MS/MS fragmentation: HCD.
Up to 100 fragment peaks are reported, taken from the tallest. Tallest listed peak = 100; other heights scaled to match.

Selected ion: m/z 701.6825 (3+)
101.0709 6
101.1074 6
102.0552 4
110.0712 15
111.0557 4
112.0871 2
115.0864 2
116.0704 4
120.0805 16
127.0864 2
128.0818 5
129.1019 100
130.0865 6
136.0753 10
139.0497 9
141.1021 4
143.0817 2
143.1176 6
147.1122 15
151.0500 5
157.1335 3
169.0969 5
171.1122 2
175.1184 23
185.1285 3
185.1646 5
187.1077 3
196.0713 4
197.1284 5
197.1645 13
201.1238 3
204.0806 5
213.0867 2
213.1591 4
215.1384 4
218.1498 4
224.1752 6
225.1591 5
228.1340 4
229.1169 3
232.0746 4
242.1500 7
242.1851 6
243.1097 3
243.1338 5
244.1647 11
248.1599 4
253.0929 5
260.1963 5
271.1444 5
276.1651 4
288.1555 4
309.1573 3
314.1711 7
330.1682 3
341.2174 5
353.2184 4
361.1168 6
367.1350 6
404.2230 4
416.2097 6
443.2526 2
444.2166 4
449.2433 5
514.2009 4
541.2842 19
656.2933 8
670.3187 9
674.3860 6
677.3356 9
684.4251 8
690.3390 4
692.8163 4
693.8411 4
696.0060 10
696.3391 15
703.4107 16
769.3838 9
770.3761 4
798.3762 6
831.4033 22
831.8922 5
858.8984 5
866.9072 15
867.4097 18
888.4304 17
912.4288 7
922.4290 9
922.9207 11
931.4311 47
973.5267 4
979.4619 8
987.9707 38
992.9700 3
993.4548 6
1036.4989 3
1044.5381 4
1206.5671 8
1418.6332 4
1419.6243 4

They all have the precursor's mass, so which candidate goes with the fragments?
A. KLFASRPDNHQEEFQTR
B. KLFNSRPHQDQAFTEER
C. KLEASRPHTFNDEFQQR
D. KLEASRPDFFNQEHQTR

The answer is D.

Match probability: 0.99
Peak labels:
y(15)^2+	931.4311
y(16)^2+	987.9707
y(1)	175.1184
y(13)^2+	831.4033
y(4)	541.2842
y(14)^2+ isotope	867.4097
immonium F	120.0805
prec-17^3+ isotope	696.3391
immonium H	110.0712
y(14)^2+	866.9072
y(15)-17^2+	922.9207
prec-17^3+	696.0060
y(15)-18^2+	922.4290
y(5)	670.3187
y(16)-17^2+	979.4619
y(9)	1206.5671
LEA internal	314.1711
y(7)	912.4288
a(1)	101.1074
immonium Q	101.0709
y(6)	798.3762
b(2)-18	224.1752
b(2)	242.1851
y(4)^2+	271.1444
b(8)^2+	449.2433
b(2)-17	225.1591
b(9)	1044.5381
y(11) isotope	1419.6243
EASR internal	444.2166
y(3)	404.2230
immonium E	102.0552
b(3)-18	353.2184
y(11)	1418.6332
y(2)	276.1651
immonium R-17	112.0871